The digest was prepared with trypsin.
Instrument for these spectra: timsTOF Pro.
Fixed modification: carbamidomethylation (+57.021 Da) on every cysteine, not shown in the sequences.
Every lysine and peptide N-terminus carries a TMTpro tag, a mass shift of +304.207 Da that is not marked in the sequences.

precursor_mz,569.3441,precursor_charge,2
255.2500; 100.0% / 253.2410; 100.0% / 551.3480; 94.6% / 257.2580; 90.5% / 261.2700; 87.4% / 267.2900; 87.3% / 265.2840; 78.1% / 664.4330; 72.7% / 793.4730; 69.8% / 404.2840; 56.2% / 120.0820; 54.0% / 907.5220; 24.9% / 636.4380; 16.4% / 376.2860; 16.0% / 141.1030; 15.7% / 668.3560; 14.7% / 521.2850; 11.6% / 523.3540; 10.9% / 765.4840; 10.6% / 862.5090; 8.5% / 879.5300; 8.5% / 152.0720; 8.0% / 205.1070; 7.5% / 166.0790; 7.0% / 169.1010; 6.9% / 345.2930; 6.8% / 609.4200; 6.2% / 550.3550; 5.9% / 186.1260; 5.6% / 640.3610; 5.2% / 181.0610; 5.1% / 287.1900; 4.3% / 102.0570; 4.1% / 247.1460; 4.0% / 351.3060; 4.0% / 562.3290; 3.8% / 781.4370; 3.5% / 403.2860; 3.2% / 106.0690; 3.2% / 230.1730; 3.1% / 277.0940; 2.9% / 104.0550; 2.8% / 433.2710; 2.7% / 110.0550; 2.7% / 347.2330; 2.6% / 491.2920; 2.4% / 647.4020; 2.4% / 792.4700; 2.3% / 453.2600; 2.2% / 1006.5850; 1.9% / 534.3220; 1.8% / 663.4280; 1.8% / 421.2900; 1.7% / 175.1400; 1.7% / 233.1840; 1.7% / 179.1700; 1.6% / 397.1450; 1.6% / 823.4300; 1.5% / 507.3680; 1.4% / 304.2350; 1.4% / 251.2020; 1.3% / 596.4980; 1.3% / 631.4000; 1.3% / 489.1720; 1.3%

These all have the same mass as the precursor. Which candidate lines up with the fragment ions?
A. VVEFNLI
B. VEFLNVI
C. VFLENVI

It is C, VFLENVI. Matched b and y ions per candidate: 2 for A, 4 for B and 6 for C.

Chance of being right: 95%
Peak labels: b2 = 551.3480, b3 = 664.4330, b4 = 793.4730, b1 = 404.2840, imm(F) = 120.0820, b5 = 907.5220, a3 = 636.4380, a1 = 376.2860, a2 = 523.3540, a4 = 765.4840, b6 = 1006.5850